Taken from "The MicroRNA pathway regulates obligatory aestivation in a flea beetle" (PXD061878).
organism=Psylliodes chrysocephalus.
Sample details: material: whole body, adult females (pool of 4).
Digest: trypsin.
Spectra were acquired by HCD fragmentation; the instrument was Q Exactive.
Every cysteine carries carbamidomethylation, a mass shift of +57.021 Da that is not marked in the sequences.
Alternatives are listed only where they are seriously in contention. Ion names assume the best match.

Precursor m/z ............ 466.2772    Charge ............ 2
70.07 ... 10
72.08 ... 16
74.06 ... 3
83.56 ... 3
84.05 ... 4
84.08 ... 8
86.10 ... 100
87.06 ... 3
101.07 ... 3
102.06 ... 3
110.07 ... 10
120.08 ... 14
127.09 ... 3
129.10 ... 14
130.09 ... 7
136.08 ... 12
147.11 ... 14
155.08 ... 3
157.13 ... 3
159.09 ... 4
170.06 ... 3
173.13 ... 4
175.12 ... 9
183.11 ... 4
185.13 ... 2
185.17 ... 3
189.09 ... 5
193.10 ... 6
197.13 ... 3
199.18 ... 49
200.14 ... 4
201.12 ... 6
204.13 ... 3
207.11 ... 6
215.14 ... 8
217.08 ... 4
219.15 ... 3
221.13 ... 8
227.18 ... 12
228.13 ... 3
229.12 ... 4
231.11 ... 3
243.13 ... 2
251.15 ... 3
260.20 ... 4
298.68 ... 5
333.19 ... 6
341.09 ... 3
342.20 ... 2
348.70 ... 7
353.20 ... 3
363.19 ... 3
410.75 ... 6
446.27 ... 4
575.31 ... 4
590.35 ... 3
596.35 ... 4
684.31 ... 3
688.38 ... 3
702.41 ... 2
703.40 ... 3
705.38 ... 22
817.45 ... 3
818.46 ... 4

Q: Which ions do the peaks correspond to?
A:
m/z 147.11: y1
m/z 260.20: y2
m/z 590.35: y6
m/z 705.38: y7
m/z 818.46: y8
m/z 227.18: b2
m/z 342.20: b3
m/z 129.10: y1-H2O
m/z 130.09: y1-NH3
m/z 199.18: a2
m/z 189.09: internal-ST
m/z 197.13: internal-TI-H2O
m/z 201.12: internal-ID-CO
m/z 215.14: internal-TI
m/z 229.12: internal-ID
m/z 74.06: imm T
m/z 84.08: imm K-NH3
m/z 86.10: imm L/I

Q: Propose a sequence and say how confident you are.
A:
1. LIDAASTIK, probability 98%

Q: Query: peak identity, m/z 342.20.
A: m/z 342.20 is labelled b3, which refers to the first 3 residues (LID), charge 1+.